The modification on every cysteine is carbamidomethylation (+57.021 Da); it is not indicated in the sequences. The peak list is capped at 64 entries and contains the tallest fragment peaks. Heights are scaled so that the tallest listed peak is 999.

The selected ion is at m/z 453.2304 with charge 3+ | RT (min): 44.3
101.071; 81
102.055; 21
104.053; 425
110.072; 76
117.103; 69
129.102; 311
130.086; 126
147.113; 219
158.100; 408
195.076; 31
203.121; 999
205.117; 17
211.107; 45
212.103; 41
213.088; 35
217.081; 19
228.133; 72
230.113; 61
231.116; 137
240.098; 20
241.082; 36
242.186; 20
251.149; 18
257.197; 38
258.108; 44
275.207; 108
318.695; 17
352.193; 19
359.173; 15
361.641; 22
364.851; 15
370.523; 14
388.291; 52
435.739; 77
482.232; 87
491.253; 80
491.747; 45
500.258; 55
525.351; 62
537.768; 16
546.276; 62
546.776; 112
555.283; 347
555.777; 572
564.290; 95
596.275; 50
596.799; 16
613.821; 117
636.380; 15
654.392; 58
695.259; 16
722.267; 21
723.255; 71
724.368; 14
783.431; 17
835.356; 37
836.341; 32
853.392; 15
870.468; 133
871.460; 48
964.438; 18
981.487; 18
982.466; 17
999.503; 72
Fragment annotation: 101.071 (imm(Q)), 102.055 (imm(E)), 104.053 (imm(M)), 110.072 (imm(H)), 129.102 (y1-H2O), 130.086 (y1-NH3), 147.113 (y1), 203.121 (a2), 217.081 (internal-ES), 228.133 (internal-VQ), 230.113 (internal-QE-CO), 231.116 (b2), 240.098 (internal-QE-H2O), 242.186 (internal-LK), 251.149 (internal-HL), 257.197 (y2-H2O), 258.108 (internal-QE), 275.207 (y2), 318.695 (y5-H2O++), 359.173 (b3), 388.291 (y3), 435.739 (y7++), 491.253 (y8-H2O++), 491.747 (y8-NH3++), 500.258 (y8++), 525.351 (y4), 555.283 (y9-H2O++), 555.777 (y9-NH3++), 564.290 (y9++), 613.821 (y10++), 636.380 (y5-H2O), 654.392 (y5), 783.431 (y6), 870.468 (y7), 981.487 (y8-H2O), 999.503 (y8)
Best candidate: MVQESEEHLKK [high, 99%]
Modified residues: none | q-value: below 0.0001 | From protein: nucleoside-diphosphate kinase (NEMVEDRAFT_v1g115087, A7SE67) | Protein positions: 52-62

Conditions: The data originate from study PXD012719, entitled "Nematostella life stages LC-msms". The sample was taken from Nematostella vectensis. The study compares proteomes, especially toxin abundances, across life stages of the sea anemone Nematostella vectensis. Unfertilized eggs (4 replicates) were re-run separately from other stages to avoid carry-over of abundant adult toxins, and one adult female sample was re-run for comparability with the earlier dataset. Digestion was done with trypsin. Which instrument and fragmentation? Q Exactive and HCD.